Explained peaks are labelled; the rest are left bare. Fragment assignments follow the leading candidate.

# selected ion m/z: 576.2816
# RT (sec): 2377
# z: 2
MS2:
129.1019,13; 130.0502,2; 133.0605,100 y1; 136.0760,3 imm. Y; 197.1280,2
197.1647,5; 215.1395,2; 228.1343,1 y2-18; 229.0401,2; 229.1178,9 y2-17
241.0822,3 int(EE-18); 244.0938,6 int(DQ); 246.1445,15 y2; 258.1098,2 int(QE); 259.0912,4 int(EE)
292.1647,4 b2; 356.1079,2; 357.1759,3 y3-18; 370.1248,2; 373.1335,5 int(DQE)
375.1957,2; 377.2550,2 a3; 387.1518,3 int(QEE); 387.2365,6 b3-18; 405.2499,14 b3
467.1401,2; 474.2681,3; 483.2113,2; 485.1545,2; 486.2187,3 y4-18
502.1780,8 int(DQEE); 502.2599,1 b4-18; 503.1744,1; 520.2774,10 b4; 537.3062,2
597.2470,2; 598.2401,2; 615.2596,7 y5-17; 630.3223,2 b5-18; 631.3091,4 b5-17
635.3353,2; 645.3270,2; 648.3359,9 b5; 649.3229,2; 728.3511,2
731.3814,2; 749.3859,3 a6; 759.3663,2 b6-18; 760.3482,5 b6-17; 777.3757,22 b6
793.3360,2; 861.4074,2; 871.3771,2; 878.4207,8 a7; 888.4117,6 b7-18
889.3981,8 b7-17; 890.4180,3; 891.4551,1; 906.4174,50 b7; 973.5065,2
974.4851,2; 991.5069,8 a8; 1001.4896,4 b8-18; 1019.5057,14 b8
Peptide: KYIDQEELN - almost certain
Modifications: none | Precursor mass error: -1.7 ppm | Bonds covered: 7 of 8 | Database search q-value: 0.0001 | Precursor neutral mass: 1150.549 Da | Residues the ladder does not order: K1-Y2

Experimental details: The specimen is from Homo sapiens. Recorded for this sample: material: frontal cortex; clinical group: Alzheimer's disease. Protein digestion was performed with Lys-N. Spectra were recorded on Orbitrap Eclipse using HCD fragmentation.